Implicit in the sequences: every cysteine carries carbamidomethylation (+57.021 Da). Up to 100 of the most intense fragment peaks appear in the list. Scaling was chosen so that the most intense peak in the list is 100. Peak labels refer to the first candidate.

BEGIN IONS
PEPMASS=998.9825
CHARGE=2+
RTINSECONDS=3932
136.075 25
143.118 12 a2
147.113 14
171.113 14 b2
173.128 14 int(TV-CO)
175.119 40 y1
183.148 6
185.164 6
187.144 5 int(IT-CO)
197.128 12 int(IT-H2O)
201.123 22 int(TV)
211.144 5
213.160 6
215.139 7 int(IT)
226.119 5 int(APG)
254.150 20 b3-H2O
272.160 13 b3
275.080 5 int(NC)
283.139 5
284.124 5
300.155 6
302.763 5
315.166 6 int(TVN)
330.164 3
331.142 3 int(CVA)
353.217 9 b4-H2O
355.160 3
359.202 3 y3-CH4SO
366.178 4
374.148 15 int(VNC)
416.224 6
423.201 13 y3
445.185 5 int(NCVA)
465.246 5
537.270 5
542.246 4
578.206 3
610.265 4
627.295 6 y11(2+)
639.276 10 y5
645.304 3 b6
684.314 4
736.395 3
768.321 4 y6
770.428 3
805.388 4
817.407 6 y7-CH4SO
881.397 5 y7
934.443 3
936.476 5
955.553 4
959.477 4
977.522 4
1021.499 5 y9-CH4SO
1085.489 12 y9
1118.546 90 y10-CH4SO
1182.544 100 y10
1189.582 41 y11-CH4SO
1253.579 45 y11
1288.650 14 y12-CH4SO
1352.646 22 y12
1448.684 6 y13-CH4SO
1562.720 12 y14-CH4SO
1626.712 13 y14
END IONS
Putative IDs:
- GITVNCVAPGFIETDM[+15.9949]TR | very high, 99%
Molecular formula: C84H137N23O29S2
Calculated mass: 1995.9394 Da
Matched intensity: 80%
Backbone bonds with an ion: 12 of 17
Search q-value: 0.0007
Measured neutral mass: 1995.950 Da

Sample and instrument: The proteins had been digested by trypsin. Instrument: Q Exactive.